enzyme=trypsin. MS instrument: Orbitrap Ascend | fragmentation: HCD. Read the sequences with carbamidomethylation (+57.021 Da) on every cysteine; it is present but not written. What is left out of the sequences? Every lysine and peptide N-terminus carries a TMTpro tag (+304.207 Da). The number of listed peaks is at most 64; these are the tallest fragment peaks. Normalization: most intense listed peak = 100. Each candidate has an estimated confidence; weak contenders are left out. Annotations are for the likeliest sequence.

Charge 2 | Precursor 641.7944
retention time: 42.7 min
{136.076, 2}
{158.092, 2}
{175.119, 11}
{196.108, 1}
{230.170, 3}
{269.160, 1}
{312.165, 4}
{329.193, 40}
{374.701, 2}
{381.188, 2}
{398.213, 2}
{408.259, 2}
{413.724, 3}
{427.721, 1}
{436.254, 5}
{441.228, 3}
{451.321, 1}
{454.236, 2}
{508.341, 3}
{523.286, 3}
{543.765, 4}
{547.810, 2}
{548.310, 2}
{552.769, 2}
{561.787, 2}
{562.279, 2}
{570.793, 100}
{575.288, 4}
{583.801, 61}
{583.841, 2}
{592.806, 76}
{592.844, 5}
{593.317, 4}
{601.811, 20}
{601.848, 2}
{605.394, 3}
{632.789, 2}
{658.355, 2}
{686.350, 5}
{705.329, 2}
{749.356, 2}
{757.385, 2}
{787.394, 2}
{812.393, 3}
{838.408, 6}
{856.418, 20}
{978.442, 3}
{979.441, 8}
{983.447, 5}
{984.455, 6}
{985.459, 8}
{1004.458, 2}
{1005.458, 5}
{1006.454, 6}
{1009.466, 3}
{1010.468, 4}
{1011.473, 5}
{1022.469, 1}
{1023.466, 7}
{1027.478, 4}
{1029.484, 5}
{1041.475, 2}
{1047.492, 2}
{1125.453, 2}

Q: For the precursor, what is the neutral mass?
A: 1281.574 Da. Working: subtract the proton mass 1.00728 from the m/z, then multiply by 2.

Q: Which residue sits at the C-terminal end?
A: Arginine, R.

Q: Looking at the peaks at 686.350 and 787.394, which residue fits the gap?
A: Observed difference: 101.044. Matching residue: threonine (T). Residue mass: 101.048.

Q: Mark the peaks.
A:
592.806,prec-H3PO4²⁺
329.193,y(3)
856.418,b(5)-H3PO4
175.119,y(1)
686.350,b(3)
436.254,b(1)
312.165,y(3)-NH3
523.286,b(2)
158.092,y(1)-NH3
658.355,a(3)
398.213,y(4)-H3PO4
408.259,a(1)
632.789,prec-H2O²⁺
787.394,b(4)
136.076,imm Y
749.356,y(7)-H3PO4

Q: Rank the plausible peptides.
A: MSYTS[Phospho]PGR, probability 99%

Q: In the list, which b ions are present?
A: b1, b2, b3 and b4.

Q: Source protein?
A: Adenomatous polyposis coli protein (APC, P25054), residues 2364 to 2371.

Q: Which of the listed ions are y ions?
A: y1 and y3.

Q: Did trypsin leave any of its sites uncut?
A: No missed cleavages.